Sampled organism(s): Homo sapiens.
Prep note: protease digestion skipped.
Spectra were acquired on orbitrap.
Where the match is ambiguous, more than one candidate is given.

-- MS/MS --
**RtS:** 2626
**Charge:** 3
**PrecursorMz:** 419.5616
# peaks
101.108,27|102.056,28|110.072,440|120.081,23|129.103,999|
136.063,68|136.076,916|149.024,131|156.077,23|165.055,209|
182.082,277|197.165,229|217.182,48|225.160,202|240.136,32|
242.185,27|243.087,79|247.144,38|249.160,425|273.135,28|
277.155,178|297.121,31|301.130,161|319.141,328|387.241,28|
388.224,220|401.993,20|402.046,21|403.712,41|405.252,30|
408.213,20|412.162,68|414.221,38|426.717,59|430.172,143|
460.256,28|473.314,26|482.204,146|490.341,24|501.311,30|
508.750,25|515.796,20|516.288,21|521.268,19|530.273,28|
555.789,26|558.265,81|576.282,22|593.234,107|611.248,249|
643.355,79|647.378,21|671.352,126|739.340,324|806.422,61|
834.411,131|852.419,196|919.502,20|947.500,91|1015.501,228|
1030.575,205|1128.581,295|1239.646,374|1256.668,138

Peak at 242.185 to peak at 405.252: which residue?
The observed gap, 163.067, agrees with the residue mass of tyrosine (Y), 163.063.

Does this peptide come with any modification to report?
Negative.

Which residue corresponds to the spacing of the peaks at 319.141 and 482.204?
Gap: 163.063 | Match: tyrosine (Y) | Residue mass: 163.063

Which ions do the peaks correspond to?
{"101.11": "a1", "102.06": "imm. E", "110.07": "imm. H", "136.08": "imm. Y", "182.08": "y1", "225.16": "b2-NH3", "242.19": "b2", "249.16": "internal-LY-CO", "277.16": "internal-LY", "297.12": "y4-H2O++", "301.13": "y2-H2O", "319.14": "y2", "387.24": "b3-H2O", "388.22": "b3-NH3", "405.25": "b3", "412.16": "internal-EYH-H2O", "426.72": "y6++", "430.17": "internal-EYH", "482.20": "y3", "501.31": "b4-NH3", "555.79": "y8-H2O++", "558.27": "internal-KEYH", "593.23": "y4-H2O", "611.25": "y4", "739.34": "y5", "834.41": "y6-H2O", "852.42": "y6", "1015.50": "y7", "1128.58": "y8", "1256.67": "precursor"}

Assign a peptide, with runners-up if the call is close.
* KLYLKEYHY 99%

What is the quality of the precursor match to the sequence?
Theoretical m/z = 419.5606, thus error = +2.3 ppm.

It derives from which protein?
Suppressor of cytokine signaling 4 (SOCS4, Q8WXH5), residues 416 to 424.

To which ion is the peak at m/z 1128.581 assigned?
Identity of m/z 1128.581: y8 - the last 8 residues (LYLKEYHY), charge 1+.